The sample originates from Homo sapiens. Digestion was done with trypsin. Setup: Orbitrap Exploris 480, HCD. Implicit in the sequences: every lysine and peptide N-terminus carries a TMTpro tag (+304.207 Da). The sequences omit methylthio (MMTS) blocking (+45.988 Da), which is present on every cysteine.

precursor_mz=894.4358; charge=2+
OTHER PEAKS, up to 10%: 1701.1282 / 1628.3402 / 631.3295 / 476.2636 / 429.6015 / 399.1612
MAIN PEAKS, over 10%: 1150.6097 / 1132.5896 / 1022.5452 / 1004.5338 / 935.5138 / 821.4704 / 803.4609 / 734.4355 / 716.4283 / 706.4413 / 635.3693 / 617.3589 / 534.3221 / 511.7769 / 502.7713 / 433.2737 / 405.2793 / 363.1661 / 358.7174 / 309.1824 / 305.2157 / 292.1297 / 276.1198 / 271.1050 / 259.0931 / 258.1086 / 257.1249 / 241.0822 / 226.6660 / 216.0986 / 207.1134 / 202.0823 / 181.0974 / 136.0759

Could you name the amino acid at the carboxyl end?
Glutamate, symbol E.

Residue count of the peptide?
Residues: 13.

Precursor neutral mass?
1786.857 Da, the result of (m/z minus 1.00728) times 2.

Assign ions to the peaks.
- y2+ +QE, 276.1198
- b1+ +Q, 433.2737
- b2+ +T, 534.3221
- b3+ +T, 635.3693
- b4+ +V, 734.4355
- b5+ +S, 821.4704
- b6+ +N, 935.5138
- b7+ +S, 1022.5452
- b8+ +Q, 1150.6097
- y2-H2O+, 258.1086
- y2-NH3+, 259.0931
- b3-H2O+, 617.3589
- b4-H2O+, 716.4283
- b5-H2O+, 803.4609
- b7-H2O+, 1004.5338
- b8-H2O+, 1132.5896
- a1+, 405.2793
- a4+, 706.4413
- SN internal, 202.0823
- SQ internal, 216.0986
- QQ internal, 257.1249
- YQ internal, 292.1297
- QAY internal, 363.1661
- Imm-Y, 136.0759
- cleaved tag, 305.2157

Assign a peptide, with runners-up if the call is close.
QTTVSNSQQAYQE
Confidence: very strong, 99%
Other candidates: none

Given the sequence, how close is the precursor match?
Calculated m/z: 894.4402; error: -4.9 ppm.

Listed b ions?
b1, b2, b3, b4, b5, b6, b7 and b8.